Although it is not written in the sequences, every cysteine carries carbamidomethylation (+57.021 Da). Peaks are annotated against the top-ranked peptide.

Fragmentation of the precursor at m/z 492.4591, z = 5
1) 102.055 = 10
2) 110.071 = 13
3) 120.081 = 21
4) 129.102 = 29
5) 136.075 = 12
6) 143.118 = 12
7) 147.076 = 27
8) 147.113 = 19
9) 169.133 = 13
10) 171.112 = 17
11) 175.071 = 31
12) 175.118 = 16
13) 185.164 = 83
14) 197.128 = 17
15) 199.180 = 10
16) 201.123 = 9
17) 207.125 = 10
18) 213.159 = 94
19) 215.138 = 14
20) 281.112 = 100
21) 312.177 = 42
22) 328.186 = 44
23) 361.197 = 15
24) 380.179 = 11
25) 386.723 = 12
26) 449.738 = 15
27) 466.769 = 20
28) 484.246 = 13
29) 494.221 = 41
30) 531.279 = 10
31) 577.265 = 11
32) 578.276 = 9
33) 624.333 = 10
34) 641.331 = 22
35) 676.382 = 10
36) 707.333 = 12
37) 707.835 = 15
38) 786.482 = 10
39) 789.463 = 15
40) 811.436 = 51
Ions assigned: 175.118 = y1 +R | 312.177 = y2 +H | 466.769 = y8(2+) | 171.112 = b2 +IG | 361.197 = y6-17(2+) | 143.118 = a2 | 102.055 = imm(E) | 110.071 = imm(H) | 136.075 = imm(Y)
Sequence: IGPDRENYPHLPHPPVVLDHR - 0.60
Observed mass: 2457.259 Da

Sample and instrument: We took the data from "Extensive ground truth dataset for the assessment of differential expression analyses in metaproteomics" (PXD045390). Proteins were cut into peptides with trypsin. Mass spectrometer: Orbitrap Exploris 480. Fragmentation method: HCD.